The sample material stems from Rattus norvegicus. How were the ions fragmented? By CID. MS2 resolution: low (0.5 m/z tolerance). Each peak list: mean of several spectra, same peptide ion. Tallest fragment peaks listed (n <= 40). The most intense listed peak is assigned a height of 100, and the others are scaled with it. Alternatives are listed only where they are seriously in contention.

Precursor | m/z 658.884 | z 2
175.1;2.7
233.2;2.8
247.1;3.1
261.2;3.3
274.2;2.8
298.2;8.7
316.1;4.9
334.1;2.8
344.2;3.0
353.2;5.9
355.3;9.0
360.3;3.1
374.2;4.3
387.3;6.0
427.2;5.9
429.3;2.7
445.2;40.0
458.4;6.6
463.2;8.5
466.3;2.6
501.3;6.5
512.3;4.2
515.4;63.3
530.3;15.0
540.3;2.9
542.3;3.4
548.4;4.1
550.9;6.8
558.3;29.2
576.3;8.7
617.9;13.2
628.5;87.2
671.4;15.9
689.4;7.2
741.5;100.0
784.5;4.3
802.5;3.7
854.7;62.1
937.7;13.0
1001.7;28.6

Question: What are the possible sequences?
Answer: ESVM(ox)IIIGALVR - secure

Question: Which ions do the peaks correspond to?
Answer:
175.1 → y1
274.2 → y2
387.3 → y3
458.4 → y4
515.4 → y5
628.5 → y6
741.5 → y7
854.7 → y8
1001.7 → y9
501.3 → y9^2
550.9 → y10^2
316.1 → b3
463.2 → b4
576.3 → b5
689.4 → b6
802.5 → b7
298.2 → b3-18
445.2 → b4-18
558.3 → b5-18
671.4 → b6-18
784.5 → b7-18
548.4 → a5

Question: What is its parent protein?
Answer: Microsomal triglyceride transfer protein large subunit (Mttp, D4A1W8), residues 426 to 437.

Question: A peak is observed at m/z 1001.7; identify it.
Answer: The ion y9 gives the peak at m/z 1001.7; it corresponds to the last 9 residues (MIIIGALVR), charge 1+.